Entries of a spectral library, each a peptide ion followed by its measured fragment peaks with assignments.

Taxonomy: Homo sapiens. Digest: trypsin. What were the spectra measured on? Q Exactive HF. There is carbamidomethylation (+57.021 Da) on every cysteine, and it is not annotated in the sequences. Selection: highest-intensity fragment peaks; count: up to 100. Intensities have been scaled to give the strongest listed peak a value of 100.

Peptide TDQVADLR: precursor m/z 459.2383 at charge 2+
70.066	22	?
72.081	9	immonium V
74.061	25	a1
84.045	25	immonium Q-17
84.081	13	?
86.097	17	immonium L/I
87.398	6	?
101.071	31	immonium Q
110.072	13	?
120.081	12	?
126.091	12	?
129.066	10	?
129.102	9	?
171.076	16	?
175.119	20	y1
183.113	12	?
187.069	6	internal AD
189.087	15	a2
195.983	6	?
197.128	6	?
212.985	31	?
217.082	17	b2
244.094	7	internal DQ
275.186	6	?
288.203	100	y2
342.193	12	y6-18(2+)
345.142	11	b3
385.155	7	?
403.228	10	y3
474.268	30	y4
505.292	7	?
573.335	21	y5
656.090	6	?
P(correct): 99%

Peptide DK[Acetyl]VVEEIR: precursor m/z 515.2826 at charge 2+
72.082	27	immonium V
74.061	10	?
84.045	7	immonium E-18
84.081	34	?
86.097	42	immonium L/I
87.045	6	?
87.163	6	?
88.040	13	a1
92.381	6	?
95.819	6	?
101.072	7	?
102.055	7	immonium E
110.072	11	?
117.008	6	?
120.081	22	?
126.092	65	immonium K(ac)-17
129.102	19	?
147.113	14	?
149.023	18	?
173.056	11	?
175.120	15	y1
185.094	7	?
187.144	100	?
199.108	8	?
213.492	29	?
215.140	19	?
222.765	6	?
230.078	19	?
239.088	7	?
241.190	11	?
258.145	8	a2
286.139	32	b2
288.202	17	y2
299.146	12	?
301.149	12	?
329.144	10	?
330.704	7	?
374.237	7	?
385.212	9	b3
417.248	10	y3
506.409	8	?
511.299	12	?
546.294	9	y4
610.367	13	?
645.352	32	y5
723.452	16	?
724.443	7	?
744.428	37	y6
P(correct): 99%

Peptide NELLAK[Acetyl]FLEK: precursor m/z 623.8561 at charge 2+
86.097	42	immonium L/I
87.044	8	?
88.039	9	?
97.147	7	?
102.055	16	immonium E
113.331	7	?
120.081	12	immonium F
126.091	23	immonium K(ac)-17
129.103	14	y1-18
133.087	10	?
147.113	11	y1
149.044	8	?
180.043	7	?
183.947	8	?
185.056	8	?
199.071	19	?
204.001	10	?
216.098	51	a2
221.085	9	?
226.082	23	b2-18
242.150	15	internal AK[Acetyl]
243.132	10	internal EL
244.092	100	b2
258.144	14	y2-18
298.135	11	?
322.141	8	?
325.163	8	?
355.233	20	internal LAK[Acetyl]
357.178	53	b3
357.220	9	?
389.226	15	y6(2+)
421.008	8	?
536.306	28	y4
615.384	11	?
706.412	28	y5
777.453	46	y6
890.532	46	y7
1003.615	14	y8
1004.633	10	?
1017.129	10	?
P(correct): 99%

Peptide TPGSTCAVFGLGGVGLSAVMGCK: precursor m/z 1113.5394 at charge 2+
170.396	9	?
171.113	14	a2
212.631	62	?
242.113	18	internal PGS
307.142	19	y2
325.152	14	b4-18
343.161	31	b4
364.164	47	y3
426.195	11	b5-18
432.193	11	internal TCAV
495.205	100	y4
574.228	23	internal PGSTCA
586.234	12	b6-18
594.271	29	y5
647.288	12	?
657.263	27	b7-18
665.310	26	y6
673.294	26	?
675.282	15	b7
752.346	45	y7
756.335	22	b8-18
774.335	19	b8
820.363	12	?
922.446	56	y9
952.967	12	?
1067.959	12	?
1078.534	33	y11
1135.567	66	y12
1305.663	61	y14
1416.438	14	?
1452.732	83	y15
1552.783	14	?
1709.866	13	?
P(correct): 99%